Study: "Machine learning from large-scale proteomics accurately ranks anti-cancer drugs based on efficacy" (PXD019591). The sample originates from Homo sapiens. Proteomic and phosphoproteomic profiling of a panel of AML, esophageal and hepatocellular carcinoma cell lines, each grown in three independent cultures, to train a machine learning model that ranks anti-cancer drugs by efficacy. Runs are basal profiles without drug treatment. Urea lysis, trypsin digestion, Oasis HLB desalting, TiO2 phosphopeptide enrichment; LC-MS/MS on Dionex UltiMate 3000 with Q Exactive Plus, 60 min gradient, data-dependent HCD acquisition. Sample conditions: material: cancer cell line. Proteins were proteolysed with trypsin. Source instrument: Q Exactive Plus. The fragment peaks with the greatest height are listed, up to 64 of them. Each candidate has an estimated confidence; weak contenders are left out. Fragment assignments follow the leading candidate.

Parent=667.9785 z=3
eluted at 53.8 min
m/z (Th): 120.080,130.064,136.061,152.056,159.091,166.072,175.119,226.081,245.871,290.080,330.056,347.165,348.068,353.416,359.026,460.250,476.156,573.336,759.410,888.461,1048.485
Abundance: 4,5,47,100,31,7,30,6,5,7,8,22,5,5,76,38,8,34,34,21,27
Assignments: 159.09: immonium W, 175.12: y1, 290.08: int C(cam)E, 347.17: y3, 460.25: y4, 476.16: int C(cam)EW, 573.34: y5, 759.41: y6, 888.46: y7, 1048.49: y8
Assignment: VNNNQQNAAC(cam)EWLLGDR
Confidence: highly likely, 90%
Not ruled out: n/a
Molecular formula: C82H128N28O29S
Share of listed intensity explained: 49%
Cleavages seen: 7 of 16
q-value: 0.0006
From protein: Ubiquitin-associated domain-containing protein 1 (UBAC1, Q9BSL1)
Species: Homo sapiens
Observed mass: 2000.914 Da